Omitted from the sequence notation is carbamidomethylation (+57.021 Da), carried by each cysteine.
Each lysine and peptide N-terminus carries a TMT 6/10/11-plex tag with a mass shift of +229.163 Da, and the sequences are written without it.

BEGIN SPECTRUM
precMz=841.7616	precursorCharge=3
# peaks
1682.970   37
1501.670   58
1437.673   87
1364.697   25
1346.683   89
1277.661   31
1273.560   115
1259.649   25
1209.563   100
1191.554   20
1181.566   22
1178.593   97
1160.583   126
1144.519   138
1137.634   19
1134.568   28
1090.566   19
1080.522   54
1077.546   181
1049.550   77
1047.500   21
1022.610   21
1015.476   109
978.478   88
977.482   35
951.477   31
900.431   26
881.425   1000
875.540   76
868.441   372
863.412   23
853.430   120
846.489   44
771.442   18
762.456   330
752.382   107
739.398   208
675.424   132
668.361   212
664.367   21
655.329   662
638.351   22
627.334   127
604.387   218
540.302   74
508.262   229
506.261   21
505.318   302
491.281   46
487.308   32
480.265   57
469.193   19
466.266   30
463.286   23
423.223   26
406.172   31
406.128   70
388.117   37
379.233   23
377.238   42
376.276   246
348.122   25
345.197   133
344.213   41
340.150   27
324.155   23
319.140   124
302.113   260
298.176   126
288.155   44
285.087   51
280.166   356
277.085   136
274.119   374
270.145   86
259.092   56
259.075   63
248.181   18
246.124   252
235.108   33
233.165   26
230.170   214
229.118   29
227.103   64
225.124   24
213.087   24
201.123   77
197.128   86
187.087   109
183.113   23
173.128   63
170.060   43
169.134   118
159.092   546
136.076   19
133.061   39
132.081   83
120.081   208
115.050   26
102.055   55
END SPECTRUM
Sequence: FYQAEM[Oxidation]EELDFISAVEK
Confidence: 99%
Modified residues: oxidation on M6 | Formula: C109[13C]8H177N21[15N]2O36S | Calculated mass: 2522.2656 Da | Mass error: -1.1 ppm | Backbone bonds with an ion: 16 of 16 | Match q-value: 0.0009 | Organism: Homo sapiens | Residues whose order the peaks leave open: none
Fragment matches: 376.276: y1, 505.318: y2, 604.387: y3, 675.424: y4, 762.456: y5, 875.540: y6, 1022.610: y7, 1137.634: y8, 377.238: b1, 540.302: b2, 668.361: b3, 739.398: b4, 868.441: b5, 1015.476: b6, 1144.519: b7, 1273.560: b8, 1501.670: b10, 487.308: y2-H2O, 951.477: b6-CH4SO, 1080.522: b7-CH4SO, 1209.563: b8-CH4SO, 1437.673: b10-CH4SO, 348.122: int. AEM[Oxidation], 388.117: int. EM[Oxidation]E-H2O, 406.128: int. EM[Oxidation]E, 102.055: Imm-E, 120.081: Imm-F, 136.076: Imm-Y, 230.170: tag ion

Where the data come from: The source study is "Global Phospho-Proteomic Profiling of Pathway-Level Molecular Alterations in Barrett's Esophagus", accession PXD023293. In terms of species, the sample is from Homo sapiens. Experimental condition: material: esophageal biopsy; multiplexed: Barrett's esophagus, paired adjacent normal and non-Barrett's control biopsies. For digestion, trypsin was used. Note that the instrument was Q Exactive HF-X. Multiply charged fragments may be listed at their singly charged m/z, since the data were charge-deconvoluted.